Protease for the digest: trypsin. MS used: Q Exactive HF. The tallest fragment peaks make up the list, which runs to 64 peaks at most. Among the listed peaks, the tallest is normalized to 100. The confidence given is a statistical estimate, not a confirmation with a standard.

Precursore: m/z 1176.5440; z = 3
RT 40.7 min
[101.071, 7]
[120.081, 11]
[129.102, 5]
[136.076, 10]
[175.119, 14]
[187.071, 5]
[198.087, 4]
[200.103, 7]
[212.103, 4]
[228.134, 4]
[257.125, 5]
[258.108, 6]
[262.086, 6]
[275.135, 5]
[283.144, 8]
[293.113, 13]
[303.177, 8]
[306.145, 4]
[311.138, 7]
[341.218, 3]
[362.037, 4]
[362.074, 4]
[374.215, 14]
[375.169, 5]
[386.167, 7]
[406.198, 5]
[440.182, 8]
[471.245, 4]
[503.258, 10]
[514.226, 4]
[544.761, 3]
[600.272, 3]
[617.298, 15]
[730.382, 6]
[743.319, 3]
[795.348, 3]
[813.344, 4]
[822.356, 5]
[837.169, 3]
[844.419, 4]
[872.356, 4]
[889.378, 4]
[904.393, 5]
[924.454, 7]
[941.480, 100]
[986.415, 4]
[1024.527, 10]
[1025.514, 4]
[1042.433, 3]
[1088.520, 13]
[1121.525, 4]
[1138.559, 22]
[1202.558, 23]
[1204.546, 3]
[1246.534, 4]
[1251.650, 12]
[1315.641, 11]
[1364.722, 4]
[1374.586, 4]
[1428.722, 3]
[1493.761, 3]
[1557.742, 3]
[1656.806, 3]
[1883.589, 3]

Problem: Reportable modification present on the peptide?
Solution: Yes, record oxidation on M22.

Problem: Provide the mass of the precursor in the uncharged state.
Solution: With 1.00728 as the proton mass, (m/z − 1.00728) × 3 = 3526.610 Da.

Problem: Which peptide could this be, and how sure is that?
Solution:
- ADAQQNNFNKDQQSAFYEILNM(ox)PNLNEAQR	99%

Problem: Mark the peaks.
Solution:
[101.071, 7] [imm(Q)]
[120.081, 11] [imm(F)]
[129.102, 5] [n/a]
[136.076, 10] [imm(Y)]
[175.119, 14] [y1]
[187.071, 5] [b2]
[198.087, 4] [n/a]
[200.103, 7] [int. AQ]
[212.103, 4] [int. PN]
[228.134, 4] [int. LN]
[257.125, 5] [int. QQ]
[258.108, 6] [b3]
[262.086, 6] [int. NM(ox)]
[275.135, 5] [n/a]
[283.144, 8] [int. FY-28]
[293.113, 13] [int. YE]
[303.177, 8] [y2]
[306.145, 4] [int. SAF]
[311.138, 7] [int. FY]
[341.218, 3] [int. ILN]
[362.037, 4] [n/a]
[362.074, 4] [n/a]
[374.215, 14] [y3]
[375.169, 5] [int. LNM(ox)]
[386.167, 7] [b4]
[406.198, 5] [int. YEI]
[440.182, 8] [int. FYE]
[471.245, 4] [y8^2]
[503.258, 10] [y4]
[514.226, 4] [b5]
[544.761, 3] [y9^2]
[600.272, 3] [y5-17]
[617.298, 15] [y5]
[730.382, 6] [y6]
[743.319, 3] [b13-17^2]
[795.348, 3] [b14^2]
[813.344, 4] [n/a]
[822.356, 5] [b15-17^2]
[837.169, 3] [n/a]
[844.419, 4] [y7]
[872.356, 4] [b8-17]
[889.378, 4] [b8]
[904.393, 5] [b16^2]
[924.454, 7] [y8-17]
[941.480, 100] [y8]
[986.415, 4] [n/a]
[1024.527, 10] [n/a]
[1025.514, 4] [n/a]
[1042.433, 3] [n/a]
[1088.520, 13] [y9]
[1121.525, 4] [n/a]
[1138.559, 22] [y10-64]
[1202.558, 23] [y10]
[1204.546, 3] [n/a]
[1246.534, 4] [b11]
[1251.650, 12] [y11-64]
[1315.641, 11] [y11]
[1364.722, 4] [y12-64]
[1374.586, 4] [b12]
[1428.722, 3] [y12]
[1493.761, 3] [y13-64]
[1557.742, 3] [n/a]
[1656.806, 3] [n/a]
[1883.589, 3] [n/a]

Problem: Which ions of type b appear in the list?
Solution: b2, b3, b4, b5, b8, b11, b12, b14 and b16.

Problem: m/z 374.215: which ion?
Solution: The peak at m/z 374.215 is the ion y3, which here means the last 3 residues (AQR), charge 1+.

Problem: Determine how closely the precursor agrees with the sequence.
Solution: The calculated m/z equals 1176.5463; accordingly, the error equals -2.0 ppm.

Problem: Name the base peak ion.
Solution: What appears at m/z 941.480 is y8, namely the last 8 residues (PNLNEAQR), charge 1+.